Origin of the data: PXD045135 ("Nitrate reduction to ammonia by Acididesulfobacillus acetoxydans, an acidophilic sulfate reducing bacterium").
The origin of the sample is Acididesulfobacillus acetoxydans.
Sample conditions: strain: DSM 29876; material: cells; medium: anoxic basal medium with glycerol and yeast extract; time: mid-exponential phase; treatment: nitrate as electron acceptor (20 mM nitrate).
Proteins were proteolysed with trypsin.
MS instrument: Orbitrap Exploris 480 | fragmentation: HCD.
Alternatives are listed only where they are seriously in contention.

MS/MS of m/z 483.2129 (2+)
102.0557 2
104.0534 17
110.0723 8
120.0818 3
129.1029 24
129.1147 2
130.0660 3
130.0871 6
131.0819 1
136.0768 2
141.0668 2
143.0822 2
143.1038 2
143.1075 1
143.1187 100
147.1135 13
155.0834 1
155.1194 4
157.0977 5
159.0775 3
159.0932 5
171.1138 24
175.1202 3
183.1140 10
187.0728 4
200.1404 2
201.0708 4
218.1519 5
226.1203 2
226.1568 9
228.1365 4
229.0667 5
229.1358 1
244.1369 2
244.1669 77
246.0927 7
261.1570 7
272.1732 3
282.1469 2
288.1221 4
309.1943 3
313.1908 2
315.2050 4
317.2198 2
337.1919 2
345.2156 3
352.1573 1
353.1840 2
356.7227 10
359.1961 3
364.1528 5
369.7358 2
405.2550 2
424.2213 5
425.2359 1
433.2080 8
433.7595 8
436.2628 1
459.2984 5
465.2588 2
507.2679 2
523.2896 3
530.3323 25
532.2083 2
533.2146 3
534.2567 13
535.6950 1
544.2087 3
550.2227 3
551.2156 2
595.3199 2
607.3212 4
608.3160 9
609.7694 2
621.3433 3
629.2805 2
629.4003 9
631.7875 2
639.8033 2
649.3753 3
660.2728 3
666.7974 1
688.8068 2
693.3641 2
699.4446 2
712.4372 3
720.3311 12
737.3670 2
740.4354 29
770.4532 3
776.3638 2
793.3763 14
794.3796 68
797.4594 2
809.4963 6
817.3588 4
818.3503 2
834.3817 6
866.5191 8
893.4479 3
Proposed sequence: MNWTGDNK
P(correct): 90%
Modified residues: none | Chemical formula: C40H60N12O14S | Mass error: +4.1 ppm | Intensity explained: 18% | Bond coverage: 6 of 7 | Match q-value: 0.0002 | From protein: O-antigen ligase like membrane protein (DEACI_0258, A0A8S0WDW8) | Residues: 1-8 | Observed mass: 964.411 Da
Matched peaks: 104.0534 (immonium M), 129.1029 (y1-H2O), 130.0871 (y1-NH3), 147.1135 (y1), 159.0932 (immonium W), 229.0667 (b2-NH3), 246.0927 (b2), 261.1570 (y2), 352.1573 (y6-NH3++), 433.2080 (y4), 533.2146 (b4), 534.2567 (y5), 720.3311 (y6), 817.3588 (y7-NH3), 834.3817 (y7)